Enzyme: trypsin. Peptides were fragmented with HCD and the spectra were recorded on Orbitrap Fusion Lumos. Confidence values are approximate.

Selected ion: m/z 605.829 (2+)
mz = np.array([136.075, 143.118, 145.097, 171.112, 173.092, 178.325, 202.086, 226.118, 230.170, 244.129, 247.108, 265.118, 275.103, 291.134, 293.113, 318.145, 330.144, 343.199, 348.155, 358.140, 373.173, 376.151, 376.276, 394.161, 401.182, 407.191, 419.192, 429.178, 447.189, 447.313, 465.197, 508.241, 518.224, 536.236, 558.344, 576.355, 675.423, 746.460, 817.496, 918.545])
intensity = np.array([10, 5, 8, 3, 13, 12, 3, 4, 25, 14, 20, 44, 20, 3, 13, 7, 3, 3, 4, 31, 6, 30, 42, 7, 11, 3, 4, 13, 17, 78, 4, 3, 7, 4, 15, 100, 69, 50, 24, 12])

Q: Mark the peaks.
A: Y immonium 136.075 | int AV-CO 143.118 | int TA-CO 145.097 | int AV 171.112 | int TA 173.092 | int TAA-H2O 226.118 | whole tag 230.170 | int TAA 244.129 | a2 265.118 | b2-H2O 275.103 | b2 293.113 | int TAAV 343.199 | b3-H2O 376.151 | y1 376.276 | b3 394.161 | int YTAA 407.191 | b4-H2O 447.189 | y2 447.313 | b4 465.197 | a5 508.241 | b5-H2O 518.224 | b5 536.236 | y3-H2O 558.344 | y3 576.355 | y4 675.423 | y5 746.460 | y6 817.496 | y7 918.545

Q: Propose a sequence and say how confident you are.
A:
1. EYTAAVEAK[TMT6plex] (near certain, 99%)

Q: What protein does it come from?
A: Prohibitin-2 (PHB2, Q99623), residues 192 to 200.